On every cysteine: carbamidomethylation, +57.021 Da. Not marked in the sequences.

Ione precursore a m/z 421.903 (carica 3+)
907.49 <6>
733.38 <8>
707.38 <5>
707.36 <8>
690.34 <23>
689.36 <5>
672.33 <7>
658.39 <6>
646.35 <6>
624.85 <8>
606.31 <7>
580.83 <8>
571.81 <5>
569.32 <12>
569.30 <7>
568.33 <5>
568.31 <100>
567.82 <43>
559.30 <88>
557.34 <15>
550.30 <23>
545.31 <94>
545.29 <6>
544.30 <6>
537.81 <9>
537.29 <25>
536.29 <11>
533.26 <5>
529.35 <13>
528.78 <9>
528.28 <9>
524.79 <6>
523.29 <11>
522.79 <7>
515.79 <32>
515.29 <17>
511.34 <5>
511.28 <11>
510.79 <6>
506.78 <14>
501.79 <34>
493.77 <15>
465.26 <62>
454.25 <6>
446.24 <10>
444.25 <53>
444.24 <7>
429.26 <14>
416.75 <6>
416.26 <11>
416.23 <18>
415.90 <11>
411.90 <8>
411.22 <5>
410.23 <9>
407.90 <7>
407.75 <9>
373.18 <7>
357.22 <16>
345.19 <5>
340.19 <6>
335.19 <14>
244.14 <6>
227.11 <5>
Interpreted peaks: 559.30 b10²⁺ | 465.26 b8²⁺ | 444.25 b4 | 501.79 y9-H2O²⁺ | 515.79 b9²⁺ | 550.30 b10-H2O²⁺ | 690.34 y6-NH3 | 416.23 precursor-NH3³⁺ | 357.22 b3 | 557.34 b5 | 506.78 b9-H2O²⁺ | 335.19 y3 | 529.35 a5 | 416.26 a4 | 415.90 precursor-H2O³⁺ | 407.75 b7²⁺ | 707.36 y6 | 373.18 int. TRD | 606.31 y5 | 340.19 b3-NH3 | 244.14 b2 | 510.79 y9²⁺ | 907.49 y8 | 454.25 y8²⁺ | 658.39 b6 | 227.11 b2-NH3 | 345.19 y6-H2O²⁺ | 689.36 y6-H2O
Putative IDs: {"SRISITRDTSK": "very high"}
Chemical formula: C51H94N18O19
Monoisotopic mass: 1262.6943 Da
Explained intensity: 49%

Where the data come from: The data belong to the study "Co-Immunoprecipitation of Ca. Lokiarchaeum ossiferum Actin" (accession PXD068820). The sample originates from Candidatus Lokiarchaeum ossiferum. Conditions of this sample: material: formaldehyde-crosslinked cell lysate; treatment: IgG beads (control); extract: immunoprecipitation, on-bead digest. Digestion: trypsin. The mass spectrometer was timsTOF HT.